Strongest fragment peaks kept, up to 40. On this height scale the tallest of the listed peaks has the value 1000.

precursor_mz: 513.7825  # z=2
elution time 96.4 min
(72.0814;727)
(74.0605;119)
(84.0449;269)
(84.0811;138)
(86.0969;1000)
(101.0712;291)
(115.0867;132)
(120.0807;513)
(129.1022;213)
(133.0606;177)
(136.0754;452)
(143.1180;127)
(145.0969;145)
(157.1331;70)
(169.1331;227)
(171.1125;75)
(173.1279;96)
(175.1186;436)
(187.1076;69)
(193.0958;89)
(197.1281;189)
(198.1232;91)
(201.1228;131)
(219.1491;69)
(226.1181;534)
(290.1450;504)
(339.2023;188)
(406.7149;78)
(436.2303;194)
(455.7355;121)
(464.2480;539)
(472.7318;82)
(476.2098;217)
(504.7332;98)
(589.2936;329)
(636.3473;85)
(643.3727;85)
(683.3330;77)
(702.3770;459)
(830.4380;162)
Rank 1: VPQLLADDR
Confidence in the match: 0.99
Close rivals: nothing close
Mass error: -0.1 ppm | Backbone bonds with an ion: 7 of 8 | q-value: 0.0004
Explained peaks:
175.1186 → y1
290.1450 → y2
476.2098 → y4
589.2936 → y5
702.3770 → y6
830.4380 → y7
464.2480 → y8++
197.1281 → b2
406.7149 → y7-H2O++
455.7355 → y8-NH3++
169.1331 → a2
198.1232 → int. PQ-CO
226.1181 → int. PQ
339.2023 → int. PQL
72.0814 → V immonium
84.0449 → Q-NH3 immonium
86.0969 → L/I immonium
101.0712 → Q immonium

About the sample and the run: Organism(s): Phormidium sp. OSCR. The sample: material: cell pellet; treatment: 13C-bicarbonate (2% 13C); setting: stirred photobioreactor, 16:8 h light:dark. For digestion, trypsin was used. Data were collected with HCD fragmentation on Q Exactive.